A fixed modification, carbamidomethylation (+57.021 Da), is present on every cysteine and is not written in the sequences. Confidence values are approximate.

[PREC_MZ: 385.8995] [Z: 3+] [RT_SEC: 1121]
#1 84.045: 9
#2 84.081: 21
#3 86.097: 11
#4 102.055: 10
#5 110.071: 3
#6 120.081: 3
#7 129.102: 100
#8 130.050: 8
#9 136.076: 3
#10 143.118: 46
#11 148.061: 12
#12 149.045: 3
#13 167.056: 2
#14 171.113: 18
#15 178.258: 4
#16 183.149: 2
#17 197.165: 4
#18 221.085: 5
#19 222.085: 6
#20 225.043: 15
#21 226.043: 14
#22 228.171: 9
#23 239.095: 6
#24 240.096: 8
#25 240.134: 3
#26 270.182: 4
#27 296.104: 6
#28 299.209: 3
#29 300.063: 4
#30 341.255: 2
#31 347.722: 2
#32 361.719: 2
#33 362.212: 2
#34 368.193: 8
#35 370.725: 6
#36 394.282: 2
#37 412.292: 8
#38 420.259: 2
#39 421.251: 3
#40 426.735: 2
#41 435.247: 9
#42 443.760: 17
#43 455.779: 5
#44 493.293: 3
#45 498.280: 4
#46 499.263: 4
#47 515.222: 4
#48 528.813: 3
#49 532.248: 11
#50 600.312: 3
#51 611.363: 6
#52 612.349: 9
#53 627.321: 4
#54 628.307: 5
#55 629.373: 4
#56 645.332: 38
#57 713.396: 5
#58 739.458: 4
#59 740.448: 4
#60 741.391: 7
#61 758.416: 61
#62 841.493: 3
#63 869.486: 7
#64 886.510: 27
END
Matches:
#1 VAVKIIRNNE - 99%
Share of listed intensity explained: 57%
Backbone bonds with an ion: 7 of 9
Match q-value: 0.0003
Protein: Serine/threonine-protein kinase PRP4 homolog (PRP4K, Q13523)
Protein positions: 714-723
Measured neutral mass: 1154.677 Da
Assignments: y1 = 148.06 | y4 = 532.25 | y5 = 645.33 | y6 = 758.42 | y7 = 886.51 | y7++ = 443.76 | y8++ = 493.29 | y9++ = 528.81 | b2 = 171.11 | b3 = 270.18 | y1-H2O = 130.05 | y4-NH3 = 515.22 | y5-H2O = 627.32 | y5-NH3 = 628.31 | y6-NH3 = 741.39 | y7-NH3 = 869.49 | y7-NH3++ = 435.25 | a2 = 143.12 | internal VK = 228.17 | internal AVK = 299.21 | internal VKI = 341.26 | internal AVKI = 412.29 | internal IRNN = 498.28 | imm. E-H2O = 84.05 | imm. K-NH3 = 84.08 | imm. L/I = 86.10 | imm. E = 102.06

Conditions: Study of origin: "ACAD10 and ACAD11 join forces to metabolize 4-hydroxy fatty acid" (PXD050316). The sample is from Homo sapiens. The study examines how ACAD10 and ACAD11 metabolize 4-hydroxy fatty acids and how ACAD10 is internally cleaved during maturation. This dataset contains proteomic analysis of HA-tagged ACAD10 pulled down from HepG2 cells, used to map the internal cleavage site of ACAD10 by searching with trypsin or GluC (semi-specific) digestion settings. Experimental condition: material: cell lysate affinity pull-down; extract: anti-HA pull-down. Enzyme: Glu-C. Mass spectrometer Orbitrap Fusion Lumos, fragmentation HCD.